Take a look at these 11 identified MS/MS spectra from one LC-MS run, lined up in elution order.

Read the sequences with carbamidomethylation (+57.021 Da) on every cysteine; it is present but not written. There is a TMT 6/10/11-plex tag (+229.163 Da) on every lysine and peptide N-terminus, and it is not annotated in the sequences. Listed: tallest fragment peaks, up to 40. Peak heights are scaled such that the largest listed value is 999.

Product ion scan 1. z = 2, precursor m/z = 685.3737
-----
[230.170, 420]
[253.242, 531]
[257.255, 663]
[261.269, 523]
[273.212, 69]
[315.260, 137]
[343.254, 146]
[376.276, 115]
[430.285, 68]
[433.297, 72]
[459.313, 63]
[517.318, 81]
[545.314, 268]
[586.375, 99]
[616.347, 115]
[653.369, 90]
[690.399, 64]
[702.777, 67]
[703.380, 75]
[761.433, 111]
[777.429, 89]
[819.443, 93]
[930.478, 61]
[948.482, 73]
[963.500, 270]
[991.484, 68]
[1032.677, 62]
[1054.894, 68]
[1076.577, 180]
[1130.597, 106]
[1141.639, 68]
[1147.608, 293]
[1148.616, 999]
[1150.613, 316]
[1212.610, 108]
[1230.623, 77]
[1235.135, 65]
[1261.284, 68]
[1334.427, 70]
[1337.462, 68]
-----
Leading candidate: LSDASGSM[Oxidation]K
Confidence in the match: strong, 90%
Lower-ranked matches: none
Explained peaks:
376.276 → y(1)
343.254 → b(1)
430.285 → b(2)
545.314 → b(3)
616.347 → b(4)
703.380 → b(5)
459.313 → y(2)-CH4SO
690.399 → y(5)-CH4SO
761.433 → y(6)-CH4SO
963.500 → y(8)-CH4SO
930.478 → b(8)-CH4SO
315.260 → a(1)
517.318 → a(3)
653.369 → precursor-CH4SO++
230.170 → tag ion

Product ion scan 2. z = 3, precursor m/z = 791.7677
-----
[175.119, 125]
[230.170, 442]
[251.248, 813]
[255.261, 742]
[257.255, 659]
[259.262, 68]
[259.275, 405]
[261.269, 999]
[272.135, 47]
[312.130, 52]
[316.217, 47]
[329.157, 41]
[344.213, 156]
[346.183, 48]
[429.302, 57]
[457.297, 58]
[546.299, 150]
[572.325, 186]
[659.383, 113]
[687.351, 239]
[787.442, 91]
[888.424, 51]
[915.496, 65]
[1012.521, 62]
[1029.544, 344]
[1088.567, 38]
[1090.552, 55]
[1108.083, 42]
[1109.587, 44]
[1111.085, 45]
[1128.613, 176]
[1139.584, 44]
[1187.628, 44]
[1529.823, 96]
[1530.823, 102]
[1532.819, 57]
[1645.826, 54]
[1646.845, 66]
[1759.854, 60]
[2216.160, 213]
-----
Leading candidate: NIDDSNKVNQQLSLGNR
Confidence in the match: very strong, 99%
Lower-ranked matches: none
Explained peaks:
175.119 → y(1)
346.183 → y(3)
546.299 → y(5)
659.383 → y(6)
787.442 → y(7)
915.496 → y(8)
1029.544 → y(9)
1128.613 → y(10)
344.213 → b(1)
457.297 → b(2)
572.325 → b(3)
687.351 → b(4)
888.424 → b(6)
272.135 → y(2)-NH3
329.157 → y(3)-NH3
1012.521 → y(9)-NH3
316.217 → a(1)
429.302 → a(2)
230.170 → tag ion

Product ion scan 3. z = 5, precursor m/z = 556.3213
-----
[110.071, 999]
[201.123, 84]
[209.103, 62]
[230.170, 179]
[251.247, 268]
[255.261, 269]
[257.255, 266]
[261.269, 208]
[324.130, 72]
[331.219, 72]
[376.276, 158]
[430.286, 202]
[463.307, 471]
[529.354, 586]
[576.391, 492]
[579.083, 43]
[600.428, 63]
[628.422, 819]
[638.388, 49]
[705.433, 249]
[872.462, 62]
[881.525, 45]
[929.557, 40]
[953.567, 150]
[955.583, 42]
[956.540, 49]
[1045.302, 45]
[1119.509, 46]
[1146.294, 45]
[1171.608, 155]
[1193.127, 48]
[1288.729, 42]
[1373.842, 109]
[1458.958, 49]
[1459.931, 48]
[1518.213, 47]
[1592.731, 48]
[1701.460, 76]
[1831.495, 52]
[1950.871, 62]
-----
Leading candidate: TVVVHADIDDLGKGGHELSK
Confidence in the match: strong, 90%
Lower-ranked matches: none
Explained peaks:
376.276 → y(1)
463.307 → y(2)
576.391 → y(3)
705.433 → y(4)
956.540 → y(7)
331.219 → b(1)
430.286 → b(2)
529.354 → b(3)
628.422 → b(4)
600.428 → a(4)
201.123 → int. LS
209.103 → int. HA
324.130 → int. HAD
110.071 → imm(H)
230.170 → tag ion

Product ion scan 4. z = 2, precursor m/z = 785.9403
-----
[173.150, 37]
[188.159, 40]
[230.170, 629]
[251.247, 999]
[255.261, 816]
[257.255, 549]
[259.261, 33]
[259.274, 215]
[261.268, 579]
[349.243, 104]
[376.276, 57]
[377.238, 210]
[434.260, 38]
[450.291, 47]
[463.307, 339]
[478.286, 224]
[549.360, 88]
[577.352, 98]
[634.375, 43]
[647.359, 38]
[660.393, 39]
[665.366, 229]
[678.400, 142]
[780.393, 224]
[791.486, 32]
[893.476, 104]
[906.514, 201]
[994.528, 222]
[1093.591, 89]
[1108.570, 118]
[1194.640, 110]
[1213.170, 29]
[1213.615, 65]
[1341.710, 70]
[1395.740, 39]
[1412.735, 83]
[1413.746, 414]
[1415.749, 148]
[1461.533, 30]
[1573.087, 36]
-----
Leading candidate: FTVTIDSDSK
Confidence in the match: very strong, 99%
Lower-ranked matches: none
Explained peaks:
376.276 → y(1)
463.307 → y(2)
665.366 → y(4)
780.393 → y(5)
893.476 → y(6)
994.528 → y(7)
1093.591 → y(8)
1194.640 → y(9)
377.238 → b(1)
478.286 → b(2)
577.352 → b(3)
678.400 → b(4)
791.486 → b(5)
906.514 → b(6)
1108.570 → b(8)
647.359 → y(4)-H2O
660.393 → b(4)-H2O
349.243 → a(1)
450.291 → a(2)
549.360 → a(3)
230.170 → tag ion

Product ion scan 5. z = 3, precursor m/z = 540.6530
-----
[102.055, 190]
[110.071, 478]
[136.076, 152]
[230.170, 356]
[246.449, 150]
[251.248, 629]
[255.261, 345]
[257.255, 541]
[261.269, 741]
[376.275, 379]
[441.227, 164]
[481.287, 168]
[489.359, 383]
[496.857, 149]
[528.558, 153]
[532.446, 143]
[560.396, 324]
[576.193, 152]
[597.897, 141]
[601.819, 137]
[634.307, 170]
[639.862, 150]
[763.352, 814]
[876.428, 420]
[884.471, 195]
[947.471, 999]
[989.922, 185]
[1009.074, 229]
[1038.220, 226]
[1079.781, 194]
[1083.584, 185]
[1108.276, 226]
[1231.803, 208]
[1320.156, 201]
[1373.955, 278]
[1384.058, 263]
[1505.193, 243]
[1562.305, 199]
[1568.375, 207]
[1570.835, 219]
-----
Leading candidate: AM[Oxidation]GEELAIAIK
Confidence in the match: very strong, 99%
Lower-ranked matches: none
Explained peaks:
376.275 → y(1)
489.359 → y(2)
560.396 → y(3)
634.307 → b(4)
763.352 → b(5)
876.428 → b(6)
947.471 → b(7)
102.055 → imm(E)
230.170 → tag ion

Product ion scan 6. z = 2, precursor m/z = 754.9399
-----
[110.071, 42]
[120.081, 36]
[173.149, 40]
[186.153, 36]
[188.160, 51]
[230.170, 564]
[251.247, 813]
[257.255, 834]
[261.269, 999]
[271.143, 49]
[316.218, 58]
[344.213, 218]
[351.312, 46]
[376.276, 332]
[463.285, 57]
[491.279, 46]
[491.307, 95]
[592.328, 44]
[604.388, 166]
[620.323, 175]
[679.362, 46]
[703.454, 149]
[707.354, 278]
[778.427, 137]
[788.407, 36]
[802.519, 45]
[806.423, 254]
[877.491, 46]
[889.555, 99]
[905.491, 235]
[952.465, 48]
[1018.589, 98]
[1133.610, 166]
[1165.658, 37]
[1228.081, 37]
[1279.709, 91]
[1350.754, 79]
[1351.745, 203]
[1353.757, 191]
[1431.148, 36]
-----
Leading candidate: NFESVVLDK
Confidence in the match: very strong, 99%
Lower-ranked matches: none
Explained peaks:
376.276 → y(1)
491.307 → y(2)
604.388 → y(3)
703.454 → y(4)
802.519 → y(5)
889.555 → y(6)
1165.658 → y(8)
344.213 → b(1)
491.279 → b(2)
620.323 → b(3)
707.354 → b(4)
806.423 → b(5)
905.491 → b(6)
1133.610 → b(8)
788.407 → b(5)-H2O
316.218 → a(1)
463.285 → a(2)
592.328 → a(3)
679.362 → a(4)
778.427 → a(5)
877.491 → a(6)
120.081 → imm(F)
230.170 → tag ion

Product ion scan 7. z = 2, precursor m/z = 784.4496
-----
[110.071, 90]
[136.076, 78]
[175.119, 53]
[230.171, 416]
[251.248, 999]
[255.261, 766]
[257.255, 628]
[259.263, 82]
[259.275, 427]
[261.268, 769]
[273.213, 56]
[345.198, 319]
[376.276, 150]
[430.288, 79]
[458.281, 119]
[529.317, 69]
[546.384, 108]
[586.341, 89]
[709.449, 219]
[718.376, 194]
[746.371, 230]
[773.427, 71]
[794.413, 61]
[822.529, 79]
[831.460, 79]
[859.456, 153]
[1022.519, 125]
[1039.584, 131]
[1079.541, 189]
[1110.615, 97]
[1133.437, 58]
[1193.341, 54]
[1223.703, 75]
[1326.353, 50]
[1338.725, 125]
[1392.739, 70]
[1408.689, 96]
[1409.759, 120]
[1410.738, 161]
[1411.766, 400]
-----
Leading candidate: DLAGCIYGLK
Confidence in the match: very strong, 99%
Lower-ranked matches: none
Explained peaks:
376.276 → y(1)
546.384 → y(3)
709.449 → y(4)
822.529 → y(5)
1039.584 → y(7)
1110.615 → y(8)
1223.703 → y(9)
345.198 → b(1)
458.281 → b(2)
529.317 → b(3)
586.341 → b(4)
746.371 → b(5)
859.456 → b(6)
1022.519 → b(7)
1079.541 → b(8)
430.288 → a(2)
718.376 → a(5)
831.460 → a(6)
136.076 → imm(Y)
230.171 → tag ion

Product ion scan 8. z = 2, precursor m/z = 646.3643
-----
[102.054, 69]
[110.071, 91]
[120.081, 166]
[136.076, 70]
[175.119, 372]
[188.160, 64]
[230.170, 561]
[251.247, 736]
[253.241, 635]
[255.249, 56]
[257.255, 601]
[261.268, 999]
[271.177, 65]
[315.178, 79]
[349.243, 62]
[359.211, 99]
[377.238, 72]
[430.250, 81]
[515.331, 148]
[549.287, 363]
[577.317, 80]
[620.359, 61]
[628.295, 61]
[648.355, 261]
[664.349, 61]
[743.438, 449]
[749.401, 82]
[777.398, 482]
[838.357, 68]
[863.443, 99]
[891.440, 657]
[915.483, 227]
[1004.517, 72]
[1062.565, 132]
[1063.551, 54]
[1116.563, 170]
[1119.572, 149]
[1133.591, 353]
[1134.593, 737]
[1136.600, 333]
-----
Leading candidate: FGDVENLIR
Confidence in the match: very strong, 99%
Lower-ranked matches: none
Explained peaks:
175.119 → y(1)
515.331 → y(4)
743.438 → y(6)
915.483 → y(8)
377.238 → b(1)
549.287 → b(3)
648.355 → b(4)
777.398 → b(5)
891.440 → b(6)
1004.517 → b(7)
271.177 → y(2)-NH3
349.243 → a(1)
620.359 → a(4)
749.401 → a(5)
863.443 → a(6)
102.054 → imm(E)
120.081 → imm(F)
230.170 → tag ion

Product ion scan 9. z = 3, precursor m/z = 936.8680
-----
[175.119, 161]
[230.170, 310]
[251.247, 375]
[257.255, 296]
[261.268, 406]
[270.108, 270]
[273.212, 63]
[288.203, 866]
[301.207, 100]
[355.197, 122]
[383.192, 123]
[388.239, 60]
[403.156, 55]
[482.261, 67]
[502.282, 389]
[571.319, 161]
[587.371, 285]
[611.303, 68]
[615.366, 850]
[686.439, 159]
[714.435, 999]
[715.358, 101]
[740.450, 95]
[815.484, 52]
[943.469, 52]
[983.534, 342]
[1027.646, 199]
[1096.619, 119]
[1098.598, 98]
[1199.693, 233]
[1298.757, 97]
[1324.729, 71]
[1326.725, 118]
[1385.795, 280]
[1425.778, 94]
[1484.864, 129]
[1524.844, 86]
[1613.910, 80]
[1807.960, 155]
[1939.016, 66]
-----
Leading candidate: ASNLVPGDIVEVSVGDKVPADIR
Confidence in the match: very strong, 99%
Lower-ranked matches: none
Explained peaks:
175.119 → y(1)
288.203 → y(2)
571.319 → y(5)
1027.646 → y(7)
1199.693 → y(9)
1298.757 → y(10)
1385.795 → y(11)
1484.864 → y(12)
1613.910 → y(13)
301.207 → b(1)
388.239 → b(2)
502.282 → b(3)
615.366 → b(4)
714.435 → b(5)
983.534 → b(8)
1096.619 → b(9)
1324.729 → b(11)
273.212 → a(1)
587.371 → a(4)
686.439 → a(5)
270.108 → int. PGD
383.192 → int. PGDI
482.261 → int. PGDIV
611.303 → int. PGDIVE
230.170 → tag ion

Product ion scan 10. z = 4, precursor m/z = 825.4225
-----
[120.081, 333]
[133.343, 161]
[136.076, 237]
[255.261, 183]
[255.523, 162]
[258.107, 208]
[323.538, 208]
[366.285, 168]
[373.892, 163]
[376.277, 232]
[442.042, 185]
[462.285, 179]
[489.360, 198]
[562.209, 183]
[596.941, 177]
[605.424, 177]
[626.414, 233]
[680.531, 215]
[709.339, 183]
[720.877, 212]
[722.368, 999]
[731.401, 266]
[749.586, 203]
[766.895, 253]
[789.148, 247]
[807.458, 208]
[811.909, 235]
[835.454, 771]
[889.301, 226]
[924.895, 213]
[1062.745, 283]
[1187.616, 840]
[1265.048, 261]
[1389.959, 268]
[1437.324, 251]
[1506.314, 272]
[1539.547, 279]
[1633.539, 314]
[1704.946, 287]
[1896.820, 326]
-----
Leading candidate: NTYNLPATDFEVDAAFLPEGDYHIK
Confidence in the match: strong, 90%
Lower-ranked matches: none
Explained peaks:
376.277 → y(1)
489.360 → y(2)
626.414 → y(3)
1187.616 → y(8)
722.368 → b(4)
835.454 → b(5)
807.458 → a(5)
258.107 → int. DAA
120.081 → imm(F)
136.076 → imm(Y)

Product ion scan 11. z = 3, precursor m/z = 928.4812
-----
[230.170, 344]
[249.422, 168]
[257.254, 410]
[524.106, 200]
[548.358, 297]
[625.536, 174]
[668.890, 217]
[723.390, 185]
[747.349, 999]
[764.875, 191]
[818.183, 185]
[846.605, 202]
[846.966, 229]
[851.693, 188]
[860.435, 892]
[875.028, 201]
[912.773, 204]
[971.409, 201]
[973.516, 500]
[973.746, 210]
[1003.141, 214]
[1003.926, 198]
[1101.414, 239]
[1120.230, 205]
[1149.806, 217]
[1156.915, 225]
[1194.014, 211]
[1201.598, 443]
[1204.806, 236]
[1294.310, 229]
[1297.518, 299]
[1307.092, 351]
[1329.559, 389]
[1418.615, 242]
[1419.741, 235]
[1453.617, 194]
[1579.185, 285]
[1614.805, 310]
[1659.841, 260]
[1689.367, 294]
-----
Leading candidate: TWDDILNNYPLFEQQEATK
Confidence in the match: strong, 90%
Lower-ranked matches: none
Explained peaks:
548.358 → y(3)
747.349 → b(4)
860.435 → b(5)
973.516 → b(6)
1201.598 → b(8)
230.170 → tag ion

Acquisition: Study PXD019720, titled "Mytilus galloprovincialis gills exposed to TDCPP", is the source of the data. The specimen is from Mytilus galloprovincialis. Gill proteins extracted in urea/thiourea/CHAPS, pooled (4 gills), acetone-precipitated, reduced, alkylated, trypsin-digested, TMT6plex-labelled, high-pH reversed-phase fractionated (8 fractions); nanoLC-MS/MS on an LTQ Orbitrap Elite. Sample conditions: run type: fraction series; material: gills; mixed conditions: control, solvent control (acetone) and TDCPP 10 µg/L at 7 and 28 days; extract: high pH reversed-phase peptide fraction; fraction: fraction 5. Proteins were cut into peptides with trypsin. The instrument in this experiment was LTQ Orbitrap Elite.